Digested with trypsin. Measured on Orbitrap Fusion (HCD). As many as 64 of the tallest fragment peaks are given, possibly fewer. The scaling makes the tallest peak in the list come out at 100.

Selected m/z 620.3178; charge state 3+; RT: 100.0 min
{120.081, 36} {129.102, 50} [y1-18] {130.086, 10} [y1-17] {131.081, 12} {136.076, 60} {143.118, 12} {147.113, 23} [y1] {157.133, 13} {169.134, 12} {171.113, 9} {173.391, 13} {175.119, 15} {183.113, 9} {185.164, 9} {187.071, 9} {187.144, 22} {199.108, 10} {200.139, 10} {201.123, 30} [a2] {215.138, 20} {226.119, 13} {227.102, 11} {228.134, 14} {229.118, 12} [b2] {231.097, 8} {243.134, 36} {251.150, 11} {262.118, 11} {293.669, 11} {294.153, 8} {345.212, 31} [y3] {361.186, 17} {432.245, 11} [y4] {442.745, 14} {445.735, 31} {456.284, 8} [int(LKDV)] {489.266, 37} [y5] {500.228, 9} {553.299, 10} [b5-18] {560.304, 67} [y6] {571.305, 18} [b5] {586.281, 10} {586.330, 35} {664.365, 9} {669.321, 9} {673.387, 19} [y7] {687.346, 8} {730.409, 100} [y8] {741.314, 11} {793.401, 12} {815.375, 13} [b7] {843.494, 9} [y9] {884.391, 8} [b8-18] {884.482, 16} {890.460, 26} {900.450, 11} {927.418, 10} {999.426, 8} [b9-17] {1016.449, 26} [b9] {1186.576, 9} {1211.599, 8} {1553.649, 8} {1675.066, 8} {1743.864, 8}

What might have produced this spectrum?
{"DLKDVEDSNLGLAGSPTK": 0.99}

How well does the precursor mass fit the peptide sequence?
Compared with the calculated m/z (620.3179), the error amounts to -0.2 ppm.

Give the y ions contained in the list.
y1, y3, y4, y5, y6, y7, y8 and y9.